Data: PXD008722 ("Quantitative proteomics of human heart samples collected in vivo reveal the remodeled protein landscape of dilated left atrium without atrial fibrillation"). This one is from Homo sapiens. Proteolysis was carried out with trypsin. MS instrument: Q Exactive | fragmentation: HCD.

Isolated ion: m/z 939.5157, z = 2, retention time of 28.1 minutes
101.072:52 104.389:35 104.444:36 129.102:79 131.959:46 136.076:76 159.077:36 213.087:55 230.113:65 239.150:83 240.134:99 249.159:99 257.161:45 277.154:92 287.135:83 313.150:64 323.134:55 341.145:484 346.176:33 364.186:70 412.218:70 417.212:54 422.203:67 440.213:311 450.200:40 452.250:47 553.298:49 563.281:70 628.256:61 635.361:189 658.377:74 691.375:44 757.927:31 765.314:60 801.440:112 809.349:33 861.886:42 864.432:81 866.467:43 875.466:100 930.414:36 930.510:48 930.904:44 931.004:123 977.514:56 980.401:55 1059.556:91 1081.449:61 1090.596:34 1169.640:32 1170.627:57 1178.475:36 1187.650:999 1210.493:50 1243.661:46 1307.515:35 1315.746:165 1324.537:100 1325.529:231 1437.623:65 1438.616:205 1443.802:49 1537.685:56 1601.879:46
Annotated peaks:
101.072 → imm Q
129.102 → y1-H2O
136.076 → imm Y
159.077 → internal-SA
249.159 → a2
257.161 → internal-QK
277.154 → b2
287.135 → internal-SAQ
346.176 → b3-H2O
364.186 → b3
417.212 → b4-H2O
553.298 → internal-PLLND
563.281 → b5
635.361 → y5
658.377 → y11++
691.375 → b6
757.927 → y13++
801.440 → y14++
864.432 → y7
866.467 → b15++
930.510 → parent-H2O++
931.004 → parent-NH3++
977.514 → y8
1090.596 → y9
1169.640 → y10-H2O
1170.627 → y10-NH3
1187.650 → y10
1243.661 → b11
1315.746 → y11
1443.802 → y12
1601.879 → y14
Hits:
1. YLSAQKPLLNDGQFRK | 0.99
Calculated monoisotopic mass: 1877.0159 Da
Mass error: +0.5 ppm
Intensity explained: 51%
From protein: Carnitine O-palmitoyltransferase 2, mitochondrial (CPT2, P23786)
Position in protein: 64-79
Species: Homo sapiens
Observed mass: 1877.017 Da
Order taken from the database: Y1-L2, N10-D11, G12-R15